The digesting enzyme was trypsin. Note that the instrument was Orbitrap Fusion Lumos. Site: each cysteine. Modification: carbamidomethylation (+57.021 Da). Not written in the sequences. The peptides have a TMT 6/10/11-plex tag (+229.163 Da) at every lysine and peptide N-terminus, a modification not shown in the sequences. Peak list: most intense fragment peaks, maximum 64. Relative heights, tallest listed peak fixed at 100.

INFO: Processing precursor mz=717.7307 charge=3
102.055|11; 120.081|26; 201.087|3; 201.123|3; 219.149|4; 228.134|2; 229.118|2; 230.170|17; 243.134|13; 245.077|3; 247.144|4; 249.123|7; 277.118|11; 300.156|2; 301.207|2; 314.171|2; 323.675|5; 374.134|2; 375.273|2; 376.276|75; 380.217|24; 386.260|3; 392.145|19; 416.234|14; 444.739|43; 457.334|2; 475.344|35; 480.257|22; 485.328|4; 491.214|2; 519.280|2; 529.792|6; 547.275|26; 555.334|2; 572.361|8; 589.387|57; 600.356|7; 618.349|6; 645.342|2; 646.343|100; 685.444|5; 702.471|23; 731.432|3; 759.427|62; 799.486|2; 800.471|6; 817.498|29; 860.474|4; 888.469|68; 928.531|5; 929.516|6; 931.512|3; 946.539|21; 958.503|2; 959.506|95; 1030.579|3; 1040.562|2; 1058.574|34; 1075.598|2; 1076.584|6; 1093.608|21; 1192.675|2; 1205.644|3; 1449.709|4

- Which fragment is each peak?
  y1 +K at 376.276, y2 +V at 475.344, y3 +N at 589.387, y4 +L at 702.471, y5 +D at 817.498, y6 +E at 946.539, y7 +F at 1093.608, y8 +V at 1192.675, b1 +A at 301.207, b2 +D at 416.234, b3 +M at 547.275, b4 +V at 646.343, b5 +I at 759.427, b6 +E at 888.469, b7 +A at 959.506, b8 +V at 1058.574, b9 +F at 1205.644, b11 +ED at 1449.709, y2-H2O at 457.334, y3-NH3 at 572.361, y4-NH3 at 685.444, y5-H2O at 799.486, y5-NH3 at 800.471, y6-H2O at 928.531, y6-NH3 at 929.516, y7-H2O at 1075.598, y7-NH3 at 1076.584, b8-H2O at 1040.562, a3 at 519.280, a4 at 618.349, a5 at 731.432, a6 at 860.474, a7 at 931.512, a8 at 1030.579, EA internal at 201.087, DL-CO internal at 201.123, VF-CO internal at 219.149, LN internal at 228.134, DL internal at 229.118, IE internal at 243.134, ED internal at 245.077, VF internal at 247.144, FE-CO internal at 249.123, FE internal at 277.118, EAV internal at 300.156, IEA internal at 314.171, FED-H2O internal at 374.134, FED internal at 392.145, VFED internal at 491.214, imm. E at 102.055, imm. F at 120.081, cleaved tag at 230.170

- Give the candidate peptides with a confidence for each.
    ADMVIEAVFEDLNVK, probability 99%